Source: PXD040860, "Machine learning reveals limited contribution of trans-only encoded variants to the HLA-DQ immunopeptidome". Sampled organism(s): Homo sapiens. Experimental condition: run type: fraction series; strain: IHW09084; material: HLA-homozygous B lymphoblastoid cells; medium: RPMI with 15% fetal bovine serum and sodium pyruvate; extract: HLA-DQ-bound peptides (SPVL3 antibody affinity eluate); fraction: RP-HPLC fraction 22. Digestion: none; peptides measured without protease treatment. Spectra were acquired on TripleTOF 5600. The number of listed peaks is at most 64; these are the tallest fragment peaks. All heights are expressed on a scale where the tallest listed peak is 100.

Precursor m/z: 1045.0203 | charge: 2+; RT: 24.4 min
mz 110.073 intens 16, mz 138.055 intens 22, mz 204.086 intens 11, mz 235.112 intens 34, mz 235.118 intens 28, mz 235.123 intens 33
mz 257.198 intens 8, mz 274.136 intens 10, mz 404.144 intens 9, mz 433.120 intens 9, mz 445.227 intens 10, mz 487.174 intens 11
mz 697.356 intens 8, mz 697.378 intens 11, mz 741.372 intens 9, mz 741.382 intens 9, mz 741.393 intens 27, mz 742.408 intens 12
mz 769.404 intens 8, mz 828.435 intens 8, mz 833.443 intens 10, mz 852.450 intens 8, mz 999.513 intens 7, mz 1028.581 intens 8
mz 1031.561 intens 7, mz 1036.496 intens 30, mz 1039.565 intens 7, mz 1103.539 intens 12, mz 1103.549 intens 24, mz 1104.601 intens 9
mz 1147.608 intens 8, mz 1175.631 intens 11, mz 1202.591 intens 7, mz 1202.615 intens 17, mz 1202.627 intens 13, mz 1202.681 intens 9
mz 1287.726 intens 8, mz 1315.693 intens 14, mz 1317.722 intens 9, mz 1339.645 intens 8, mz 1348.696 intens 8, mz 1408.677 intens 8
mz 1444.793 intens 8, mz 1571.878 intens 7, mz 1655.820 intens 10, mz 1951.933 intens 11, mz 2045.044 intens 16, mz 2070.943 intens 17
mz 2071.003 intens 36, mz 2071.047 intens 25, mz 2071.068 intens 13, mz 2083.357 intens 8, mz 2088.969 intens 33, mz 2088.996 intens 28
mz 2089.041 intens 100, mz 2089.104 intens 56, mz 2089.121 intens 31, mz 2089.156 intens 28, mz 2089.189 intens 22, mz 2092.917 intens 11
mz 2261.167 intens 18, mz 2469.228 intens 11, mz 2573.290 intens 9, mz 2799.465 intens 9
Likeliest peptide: HPSTLTLTWQDQYEELK (0.60) / other (0.40)
Peaks accounted for: 1036.496 parent-NH3 2+, 235.118 b2, 110.073 imm. H, 1951.933 y16, 833.443 b8-H2O, 1408.677 b12, 1147.608 b10-H2O